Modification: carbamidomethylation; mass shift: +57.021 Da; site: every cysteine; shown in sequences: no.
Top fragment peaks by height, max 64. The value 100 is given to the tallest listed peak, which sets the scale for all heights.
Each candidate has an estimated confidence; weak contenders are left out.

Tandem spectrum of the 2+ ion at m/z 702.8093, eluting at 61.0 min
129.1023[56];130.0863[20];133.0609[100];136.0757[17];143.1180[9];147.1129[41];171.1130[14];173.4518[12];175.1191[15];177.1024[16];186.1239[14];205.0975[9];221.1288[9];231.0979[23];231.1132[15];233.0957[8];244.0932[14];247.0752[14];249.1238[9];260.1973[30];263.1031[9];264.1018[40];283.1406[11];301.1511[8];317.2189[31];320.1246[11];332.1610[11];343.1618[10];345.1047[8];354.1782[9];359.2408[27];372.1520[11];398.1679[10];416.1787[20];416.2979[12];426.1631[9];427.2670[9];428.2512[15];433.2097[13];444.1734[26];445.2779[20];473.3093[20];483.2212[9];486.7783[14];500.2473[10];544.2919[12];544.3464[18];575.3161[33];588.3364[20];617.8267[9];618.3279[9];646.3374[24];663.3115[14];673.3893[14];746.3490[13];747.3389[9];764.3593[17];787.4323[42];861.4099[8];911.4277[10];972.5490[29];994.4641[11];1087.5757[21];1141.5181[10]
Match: KNEQYTFTEMN, probability 0.99
Modifications: none
Molecular formula: C60H89N15O22S
Monoisotopic mass: 1403.6027 Da
Share of listed intensity explained: 27%
Bonds covered: 6 of 10
Protein: DUF2846 domain-containing protein (HMPREF0397_0730, D5RBZ5)
Position in protein: 137-147
Protein's organism: Fusobacterium nucleatum
Order taken from the database: K1-Q4, T8-E9
Annotation: 133.0609: y1 +N, 264.1018: y2 +M, 500.2473: b4, 663.3115: b5 +Y, 332.1610: b5^2, 764.3593: b6 +T, 911.4277: b7 +F, 1141.5181: b9 +TE, 247.0752: y2-17, 354.1782: b3-18, 483.2212: b4-17, 746.3490: b6-18, 747.3389: b6-17, 994.4641: b8-18, 372.1520: int NEQ, 136.0757: imm Y
Likely also present: LGFDGKNEVQGLK [z=2] - 147.1129: y1, 171.1130: b2, 260.1973: y2, 317.2189: y3, 433.2097: b4, 445.2779: y4, 544.3464: y5, 618.3279: b6, 673.3893: y6, 787.4323: y7, 861.4099: b8, 972.5490: y9, 1087.5757: y10

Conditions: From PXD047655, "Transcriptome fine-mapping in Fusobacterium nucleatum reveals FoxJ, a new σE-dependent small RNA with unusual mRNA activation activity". Taxon: Fusobacterium nucleatum subsp. nucleatum ATCC 23726. Sample details: strain: ATCC 23726; material: cells; genome: NZ_CP028109.1. The protease here was trypsin. Spectra from Orbitrap Fusion, fragmentation method HCD.